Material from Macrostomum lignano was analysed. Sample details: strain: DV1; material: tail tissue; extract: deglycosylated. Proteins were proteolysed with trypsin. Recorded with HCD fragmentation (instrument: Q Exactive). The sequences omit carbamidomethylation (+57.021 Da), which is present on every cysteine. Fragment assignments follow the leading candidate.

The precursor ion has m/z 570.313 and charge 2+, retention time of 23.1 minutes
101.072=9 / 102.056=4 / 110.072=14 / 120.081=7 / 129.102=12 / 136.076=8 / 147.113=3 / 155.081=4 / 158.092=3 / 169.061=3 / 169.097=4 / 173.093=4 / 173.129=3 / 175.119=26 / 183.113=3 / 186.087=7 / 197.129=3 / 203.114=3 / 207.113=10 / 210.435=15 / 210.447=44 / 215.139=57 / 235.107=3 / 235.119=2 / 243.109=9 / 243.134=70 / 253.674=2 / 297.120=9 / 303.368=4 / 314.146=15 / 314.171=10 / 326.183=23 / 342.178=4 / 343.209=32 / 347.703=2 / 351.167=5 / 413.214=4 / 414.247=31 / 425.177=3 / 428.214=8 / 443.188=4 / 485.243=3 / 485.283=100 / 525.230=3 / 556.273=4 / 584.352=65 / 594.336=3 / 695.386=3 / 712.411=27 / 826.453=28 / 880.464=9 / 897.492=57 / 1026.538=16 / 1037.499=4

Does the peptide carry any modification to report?
No, there is none to report.

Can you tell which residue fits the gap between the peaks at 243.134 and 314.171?
The match is alanine (A): gap 71.037, residue mass 71.037.

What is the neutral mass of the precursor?
In daltons, 1138.611, from (m/z − 1.00728) × 2.

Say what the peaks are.
y(5) = 485.28; b(2) = 243.13; y(6) = 584.35; a(2) = 215.14; y(9) = 897.49; y(3) = 343.21; y(4) = 414.25; y(8) = 826.45; y(7) = 712.41; y(1) = 175.12; y(3)-NH3 = 326.18; y(10) = 1026.54; int. ANQ = 314.15; b(3) = 314.17; immonium Q = 101.07; y(9)-NH3 = 880.46; int. NQ = 243.11; b(4) = 428.21; int. AN = 186.09; immonium E = 102.06; int. NQV = 342.18; b(5) = 556.27; int. EANQ = 443.19; int. AP = 169.10; int. ANQV = 413.21; y(7)-NH3 = 695.39; y(1)-NH3 = 158.09

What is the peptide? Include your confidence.
IEANQVAAPAR (prob. 99%)

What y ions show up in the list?
y1, y3, y4, y5, y6, y7, y8, y9 and y10.

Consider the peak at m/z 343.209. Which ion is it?
The peak at m/z 343.209 is y(3): the last 3 residues (PAR), charge 1+.

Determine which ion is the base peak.
m/z 485.283: y(5), the last 5 residues (AAPAR), charge 1+.

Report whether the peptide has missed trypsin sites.
No.